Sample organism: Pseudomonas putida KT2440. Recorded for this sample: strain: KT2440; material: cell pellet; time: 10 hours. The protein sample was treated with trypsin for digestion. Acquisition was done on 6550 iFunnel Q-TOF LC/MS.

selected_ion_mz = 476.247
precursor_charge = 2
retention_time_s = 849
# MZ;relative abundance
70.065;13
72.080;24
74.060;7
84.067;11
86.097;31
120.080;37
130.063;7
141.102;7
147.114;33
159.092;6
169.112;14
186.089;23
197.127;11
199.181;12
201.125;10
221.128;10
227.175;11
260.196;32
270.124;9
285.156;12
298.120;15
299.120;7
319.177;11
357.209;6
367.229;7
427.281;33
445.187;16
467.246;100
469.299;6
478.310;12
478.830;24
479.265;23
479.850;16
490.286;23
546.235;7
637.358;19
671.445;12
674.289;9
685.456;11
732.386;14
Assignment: QWFTEIK
How sure: near certain, 98%
Not ruled out: none found
Modified residues: none | Molecular formula: C46H66N10O12 | Calculated monoisotopic mass: 950.4862 Da | Intensity explained: 50% | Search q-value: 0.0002 | Stretches of unproven order: Q1-W2, T4-E5
Peak labels: 74.060 (imm(T)) | 86.097 (imm(L/I)) | 120.080 (imm(F)) | 147.114 (y1) | 159.092 (imm(W)) | 260.196 (y2) | 298.120 (b2-NH3) | 319.177 (y5²⁺) | 445.187 (b3-NH3) | 467.246 (precursor-H2O²⁺) | 490.286 (y4) | 546.235 (b4-NH3) | 637.358 (y5) | 674.289 (b5-H2O)